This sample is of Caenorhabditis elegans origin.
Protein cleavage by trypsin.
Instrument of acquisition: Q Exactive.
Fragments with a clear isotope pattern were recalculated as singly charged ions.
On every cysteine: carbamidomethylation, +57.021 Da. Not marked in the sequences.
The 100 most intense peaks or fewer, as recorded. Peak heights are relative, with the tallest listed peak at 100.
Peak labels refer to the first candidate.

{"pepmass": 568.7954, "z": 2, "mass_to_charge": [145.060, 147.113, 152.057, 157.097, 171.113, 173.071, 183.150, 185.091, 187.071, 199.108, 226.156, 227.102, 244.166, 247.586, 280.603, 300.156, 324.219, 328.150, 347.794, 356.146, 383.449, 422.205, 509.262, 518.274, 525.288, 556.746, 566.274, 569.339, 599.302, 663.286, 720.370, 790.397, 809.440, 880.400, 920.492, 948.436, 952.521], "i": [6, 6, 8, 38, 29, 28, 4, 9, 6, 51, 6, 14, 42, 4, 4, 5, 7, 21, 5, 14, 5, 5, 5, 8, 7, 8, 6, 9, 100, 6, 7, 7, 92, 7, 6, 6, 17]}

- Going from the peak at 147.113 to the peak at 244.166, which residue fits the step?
  A difference of 97.053 is observed; it matches proline (P), residue mass 97.053.

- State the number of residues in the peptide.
  Length: 10 residues.

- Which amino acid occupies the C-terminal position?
  Lysine, written K.

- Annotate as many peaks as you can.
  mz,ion
147.113,y1
171.113,a2
199.108,b2
226.156,y2-18
227.102,int PE
244.166,y2
300.156,y5(2+)
328.150,b3
356.146,int PEE
509.262,y9-18(2+)
518.274,y9(2+)
599.302,y5
809.440,y7

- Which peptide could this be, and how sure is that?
  TPEPIPEEPK (99%)

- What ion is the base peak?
  m/z 599.302 is identified as y5, representing the last 5 residues (PEEPK), charge 1+.

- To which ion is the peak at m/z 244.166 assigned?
  Identity of m/z 244.166: y2 - the last 2 residues (PK), charge 1+.

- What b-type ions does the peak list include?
  b2 and b3.